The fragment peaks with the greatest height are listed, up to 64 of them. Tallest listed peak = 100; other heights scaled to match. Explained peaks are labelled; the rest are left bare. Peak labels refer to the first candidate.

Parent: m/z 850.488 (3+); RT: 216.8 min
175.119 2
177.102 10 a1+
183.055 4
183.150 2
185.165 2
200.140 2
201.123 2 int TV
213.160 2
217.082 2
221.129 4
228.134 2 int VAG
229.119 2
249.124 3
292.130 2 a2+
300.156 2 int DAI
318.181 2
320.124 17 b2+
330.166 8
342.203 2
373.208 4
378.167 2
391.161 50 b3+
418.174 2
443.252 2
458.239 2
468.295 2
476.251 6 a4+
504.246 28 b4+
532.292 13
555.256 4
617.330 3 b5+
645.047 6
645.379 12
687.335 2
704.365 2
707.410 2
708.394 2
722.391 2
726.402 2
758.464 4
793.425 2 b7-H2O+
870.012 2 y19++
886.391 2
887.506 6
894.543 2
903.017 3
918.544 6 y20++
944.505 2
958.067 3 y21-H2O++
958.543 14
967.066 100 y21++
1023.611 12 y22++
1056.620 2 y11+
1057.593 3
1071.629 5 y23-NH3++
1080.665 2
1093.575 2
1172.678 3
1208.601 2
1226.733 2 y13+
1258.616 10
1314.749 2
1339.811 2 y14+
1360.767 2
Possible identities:
#1 (cam)-FDAILPPGTGAILAVAASRPTVVAGK (0.40)
#2 none of these (0.60)

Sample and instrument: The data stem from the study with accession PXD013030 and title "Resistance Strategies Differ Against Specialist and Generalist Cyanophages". Experimental condition: organism: Synechococcus; treatment: cyanophage infection. The digestion used trypsin. Measured on Q Exactive (HCD).